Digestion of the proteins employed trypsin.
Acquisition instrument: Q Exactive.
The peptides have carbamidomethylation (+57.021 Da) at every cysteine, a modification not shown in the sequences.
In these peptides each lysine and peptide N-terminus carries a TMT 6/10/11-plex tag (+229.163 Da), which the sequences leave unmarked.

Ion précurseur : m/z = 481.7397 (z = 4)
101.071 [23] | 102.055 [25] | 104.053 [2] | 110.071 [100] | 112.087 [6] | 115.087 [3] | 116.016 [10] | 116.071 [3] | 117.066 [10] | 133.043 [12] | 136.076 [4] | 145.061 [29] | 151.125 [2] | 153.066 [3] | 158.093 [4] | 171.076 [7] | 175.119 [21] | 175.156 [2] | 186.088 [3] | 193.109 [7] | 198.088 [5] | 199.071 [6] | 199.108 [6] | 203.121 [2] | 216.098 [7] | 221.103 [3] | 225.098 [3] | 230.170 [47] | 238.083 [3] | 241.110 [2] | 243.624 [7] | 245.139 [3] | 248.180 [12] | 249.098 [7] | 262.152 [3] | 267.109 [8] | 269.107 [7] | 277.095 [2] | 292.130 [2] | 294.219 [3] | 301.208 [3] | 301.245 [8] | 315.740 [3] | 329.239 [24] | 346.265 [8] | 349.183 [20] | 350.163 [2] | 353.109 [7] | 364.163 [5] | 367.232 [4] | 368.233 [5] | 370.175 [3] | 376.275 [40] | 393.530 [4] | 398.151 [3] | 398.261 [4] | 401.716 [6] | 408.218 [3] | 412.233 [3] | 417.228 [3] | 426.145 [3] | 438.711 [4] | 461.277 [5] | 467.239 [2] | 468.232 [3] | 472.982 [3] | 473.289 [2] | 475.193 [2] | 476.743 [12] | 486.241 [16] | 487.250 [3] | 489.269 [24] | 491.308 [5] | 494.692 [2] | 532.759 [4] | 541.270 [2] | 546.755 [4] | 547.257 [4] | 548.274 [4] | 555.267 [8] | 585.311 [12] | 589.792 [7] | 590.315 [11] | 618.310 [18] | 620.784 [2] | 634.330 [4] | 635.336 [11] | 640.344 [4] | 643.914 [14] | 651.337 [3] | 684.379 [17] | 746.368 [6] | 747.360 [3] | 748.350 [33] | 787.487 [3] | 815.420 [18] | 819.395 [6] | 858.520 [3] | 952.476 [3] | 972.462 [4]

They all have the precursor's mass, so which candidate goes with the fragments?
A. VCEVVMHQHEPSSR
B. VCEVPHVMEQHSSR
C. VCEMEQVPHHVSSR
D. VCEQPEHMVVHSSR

D

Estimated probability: 99%
Assigned peaks: 101.071 is immonium Q | 102.055 is immonium E | 104.053 is immonium M | 110.071 is immonium H | 112.087 is immonium R-17 | 133.043 is immonium C(cam) | 158.093 is y1-17 | 175.119 is y1 | 225.098 is internal HS | 230.170 is intact tag | 241.110 is internal HM-28 | 243.624 is y4^2 | 249.098 is internal EH-18 | 262.152 is y2 | 267.109 is internal EH | 269.107 is internal HM | 301.245 is a1 | 329.239 is b1 | 349.183 is y3 | 364.163 is internal PEH | 393.530 is y10^3 | 398.151 is internal EHM | 408.218 is y7^2 | 461.277 is a2 | 468.232 is y4-18 | 476.743 is y8^2 | 486.241 is y4 | 489.269 is b2 | 541.270 is y9^2 | 546.755 is b7-17^2 | 547.257 is b7-17^2+i | 555.267 is b7^2 | 585.311 is y5 | 589.792 is y10^2 | 590.315 is a3 | 618.310 is b3 | 620.784 is b8^2 | 684.379 is y6 | 746.368 is b4 | 815.420 is y7 | 952.476 is y8 | 972.462 is b6